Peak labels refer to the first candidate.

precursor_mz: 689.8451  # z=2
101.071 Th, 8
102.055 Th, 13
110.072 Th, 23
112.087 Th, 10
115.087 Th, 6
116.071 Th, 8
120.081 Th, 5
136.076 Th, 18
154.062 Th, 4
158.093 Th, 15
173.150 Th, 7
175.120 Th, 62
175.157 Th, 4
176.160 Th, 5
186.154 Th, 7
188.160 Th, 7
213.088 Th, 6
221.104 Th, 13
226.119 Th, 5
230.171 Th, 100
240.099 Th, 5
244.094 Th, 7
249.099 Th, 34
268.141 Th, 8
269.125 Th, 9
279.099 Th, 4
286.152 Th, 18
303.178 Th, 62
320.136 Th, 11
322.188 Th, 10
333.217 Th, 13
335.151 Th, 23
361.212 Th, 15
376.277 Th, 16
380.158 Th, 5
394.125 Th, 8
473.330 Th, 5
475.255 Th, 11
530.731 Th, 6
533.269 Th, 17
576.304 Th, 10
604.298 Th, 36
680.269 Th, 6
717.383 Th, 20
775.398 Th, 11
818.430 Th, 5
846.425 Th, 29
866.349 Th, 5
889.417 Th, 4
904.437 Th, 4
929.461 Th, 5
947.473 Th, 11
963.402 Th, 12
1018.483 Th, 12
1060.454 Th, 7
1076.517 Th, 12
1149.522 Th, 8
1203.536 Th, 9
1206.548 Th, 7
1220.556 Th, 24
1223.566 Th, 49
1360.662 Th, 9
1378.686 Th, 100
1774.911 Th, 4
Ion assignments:
175.120 y1 +R
303.178 y2 +Q
533.269 y4 +TE
775.398 y6 +LE
904.437 y7 +E
1018.483 y8 +N
361.212 b1 +(tmt)-M
475.255 b2 +N
604.298 b3 +E
717.383 b4 +L
846.425 b5 +E
947.473 b6 +T
1076.517 b7 +E
158.093 y1-NH3
286.152 y2-NH3
929.461 b6-H2O
333.217 a1
576.304 a3
818.430 a5
1378.686 p
101.071 imm Q
102.055 imm E
112.087 imm R-NH3
230.171 tag ion
Best candidate: (tmt)-MNELETEQR
Reliability: secure, 99%
Runners-up: nothing close
Modifications: a TMT 6/10/11-plex tag on the N-terminus; Molecular formula: C53[13C]4H96N15[15N]O21S; Intensity explained: 59%; Bonds covered: 8 of 8; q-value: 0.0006; Protein's organism: Homo sapiens; Neutral mass: 1377.676 Da

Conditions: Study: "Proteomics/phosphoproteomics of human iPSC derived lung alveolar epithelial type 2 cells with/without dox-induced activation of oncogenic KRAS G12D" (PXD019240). This one is from Homo sapiens. Sample conditions: strain: iPSC line with NKX2-1 GFP and SFTPC tdTomato reporters; material: iPSC-derived alveolar epithelial type 2 cells; genotype: doxycycline-inducible KRAS G12D in AAVS1; extract: whole proteome; tmt mix: doxycycline vs vehicle. Protein cleavage by trypsin. Spectra from Q Exactive HF-X. Fragment m/z values are singly charged equivalents where a charge could be assigned, and as recorded otherwise.